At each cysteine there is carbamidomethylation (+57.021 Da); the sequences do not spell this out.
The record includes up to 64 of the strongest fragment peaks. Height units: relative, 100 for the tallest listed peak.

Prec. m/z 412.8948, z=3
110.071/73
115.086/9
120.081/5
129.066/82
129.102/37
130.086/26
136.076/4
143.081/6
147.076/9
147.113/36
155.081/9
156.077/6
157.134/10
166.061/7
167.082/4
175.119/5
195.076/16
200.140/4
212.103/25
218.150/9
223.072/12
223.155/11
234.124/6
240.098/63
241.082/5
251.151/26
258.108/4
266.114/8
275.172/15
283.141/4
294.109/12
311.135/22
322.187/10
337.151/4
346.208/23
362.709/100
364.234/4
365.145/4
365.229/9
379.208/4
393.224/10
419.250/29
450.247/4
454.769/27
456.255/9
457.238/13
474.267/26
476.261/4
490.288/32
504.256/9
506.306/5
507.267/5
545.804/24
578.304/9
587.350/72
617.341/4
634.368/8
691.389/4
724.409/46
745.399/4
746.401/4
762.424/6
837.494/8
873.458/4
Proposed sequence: EQAALHLQAGAK
Confidence: confident, 99%
Mods: none; Elemental formula: C53H89N17O17; Precursor mass error: +0.3 ppm; Intensity explained: 79%; Measured neutral mass: 1235.663 Da; Stretches of unproven order: E1-Q2
Peak identities:
- 110.071: imm(H)
- 115.086: internal AA-CO
- 129.066: internal AG
- 129.102: y1-H2O
- 130.086: y1-NH3
- 143.081: internal AA
- 147.113: y1
- 200.140: y2-H2O
- 218.150: y2
- 223.155: internal LH-CO
- 240.098: b2-H2O
- 241.082: b2-NH3
- 251.151: internal LH
- 258.108: b2
- 275.172: y3
- 311.135: b3-H2O
- 322.187: internal ALH
- 346.208: y4
- 362.709: y7²⁺
- 364.234: internal LHL
- 379.208: internal HLQ
- 393.224: internal AALH
- 419.250: y8²⁺
- 450.247: internal HLQA
- 454.769: y9²⁺
- 457.238: y5-NH3
- 474.267: y5
- 490.288: y10²⁺
- 545.804: y11-NH3²⁺
- 587.350: y6
- 724.409: y7
- 745.399: b7-H2O
- 837.494: y8
- 873.458: b8-H2O

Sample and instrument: Enzyme: trypsin. Fragmentation by HCD; spectra measured on Orbitrap Exploris 480.